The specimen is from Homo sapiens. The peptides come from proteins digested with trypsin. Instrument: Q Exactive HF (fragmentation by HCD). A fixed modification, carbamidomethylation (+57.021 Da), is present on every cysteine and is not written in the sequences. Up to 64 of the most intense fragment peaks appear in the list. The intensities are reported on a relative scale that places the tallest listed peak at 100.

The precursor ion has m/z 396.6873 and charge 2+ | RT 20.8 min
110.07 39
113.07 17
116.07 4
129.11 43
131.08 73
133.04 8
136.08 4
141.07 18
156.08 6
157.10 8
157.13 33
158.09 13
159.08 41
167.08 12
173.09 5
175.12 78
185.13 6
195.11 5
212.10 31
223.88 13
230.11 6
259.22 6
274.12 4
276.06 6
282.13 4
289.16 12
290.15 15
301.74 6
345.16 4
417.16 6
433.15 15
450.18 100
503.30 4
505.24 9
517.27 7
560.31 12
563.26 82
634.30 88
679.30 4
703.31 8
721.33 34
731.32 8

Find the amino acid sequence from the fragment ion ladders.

The precursor at m/z 396.6873, charge 2+, has a neutral mass of 791.360 Da.

In the y series, reading runs from the C-terminus and begins at water plus a proton (19.018):
y1 175.12: +156.10 = R
y2 290.15: +115.03 = D
y3 450.18: +160.03 = C(+57.02)
y4 563.26: +113.08 = L/I
y5 634.30: +71.04 = A
y6 721.33: +87.03 = S
Last y ion to MH+: 71.04 = A

The b ladder begins at 1.007 (a proton) and is read from the N-terminus:
b2 159.08: +158.07 = possibly A + S, or G + T
b3 230.11: +71.03 = A

ASALCDR, calculated mass 791.360 Da, is the peptide that was matched. The mass differences alone cannot distinguish L from I.

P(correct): 99%
Labelled peaks:
  131.08 a2+
  133.04 imm(C(cam))
  141.07 b2-H2O+
  157.13 int AL-CO
  158.09 y1-NH3+
  159.08 b2+
  175.12 y1+
  185.13 int AL
  212.10 b3-H2O+
  230.11 b3+
  274.12 int LC
  276.06 int CD
  282.13 y4++
  290.15 y2+
  345.16 int ALC
  433.15 y3-NH3+
  450.18 y3+
  563.26 y4+
  634.30 y5+
  721.33 y6+